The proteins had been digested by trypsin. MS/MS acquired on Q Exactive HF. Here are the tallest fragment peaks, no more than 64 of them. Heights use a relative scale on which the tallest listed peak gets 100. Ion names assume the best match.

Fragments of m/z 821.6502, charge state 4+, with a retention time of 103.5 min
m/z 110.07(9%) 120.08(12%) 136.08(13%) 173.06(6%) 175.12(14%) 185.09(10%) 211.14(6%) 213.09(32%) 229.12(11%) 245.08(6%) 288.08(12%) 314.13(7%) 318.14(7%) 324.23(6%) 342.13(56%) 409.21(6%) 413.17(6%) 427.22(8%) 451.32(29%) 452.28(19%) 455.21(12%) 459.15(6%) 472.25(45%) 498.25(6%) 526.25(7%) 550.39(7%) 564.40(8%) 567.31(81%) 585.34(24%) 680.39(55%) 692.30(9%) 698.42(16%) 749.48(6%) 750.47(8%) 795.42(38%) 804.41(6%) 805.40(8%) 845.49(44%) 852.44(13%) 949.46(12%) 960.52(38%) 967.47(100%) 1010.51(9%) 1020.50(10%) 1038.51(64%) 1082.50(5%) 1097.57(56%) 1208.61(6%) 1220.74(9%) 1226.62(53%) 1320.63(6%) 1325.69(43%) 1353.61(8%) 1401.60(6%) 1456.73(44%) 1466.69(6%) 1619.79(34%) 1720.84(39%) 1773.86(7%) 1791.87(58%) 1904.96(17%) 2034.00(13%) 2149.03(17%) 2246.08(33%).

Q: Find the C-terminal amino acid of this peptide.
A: Arginine (R)

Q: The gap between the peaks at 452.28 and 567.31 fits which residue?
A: The difference is 115.03, which corresponds to aspartate (D), residue mass 115.03.

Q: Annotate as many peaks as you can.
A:
b6: 967.47
b2: 567.31
b7: 1038.51
y15: 1791.87
y9: 1097.57
int. PDE: 342.13
b3: 680.39
y10: 1226.62
y4: 472.25
y12: 1456.73
y7: 845.49
y11: 1325.69
y14: 1720.84
y8: 960.52
b4: 795.42
y13: 1619.79
y19: 2246.08
int. PD: 213.09
y5: 585.34
b1: 452.28
y18: 2149.03
y16: 1904.96
y6: 698.42
y1: 175.12
immonium Y: 136.08
y17: 2034.00
b5: 852.44
b6-H2O: 949.46
int. DGD: 288.08
immonium F: 120.08
int. PDEI: 455.21
int. DL: 229.12
b7-H2O: 1020.50
int. PD-CO: 185.09
a7: 1010.51
immonium H: 110.07
y15-H2O: 1773.86
int. PDEIA: 526.25
int. DE: 245.08
int. DG: 173.06
int. LP: 211.14
int. APDE: 413.17
y10-H2O: 1208.61
int. ILP: 324.23

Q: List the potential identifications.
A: {"[+304.2071]-FDLDGDAPDEIATYMVEHDFILPAER": "99%"}

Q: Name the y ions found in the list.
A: y1, y4, y5, y6, y7, y8, y9, y10, y11, y12, y13, y14, y15, y16, y17, y18 and y19.

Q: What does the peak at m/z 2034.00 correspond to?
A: m/z 2034.00 is y17: the last 17 residues (EIATYMVEHDFILPAER), charge 1+.

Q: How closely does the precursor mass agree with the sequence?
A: The calculated m/z is 821.6502, so the error is 0.0 ppm.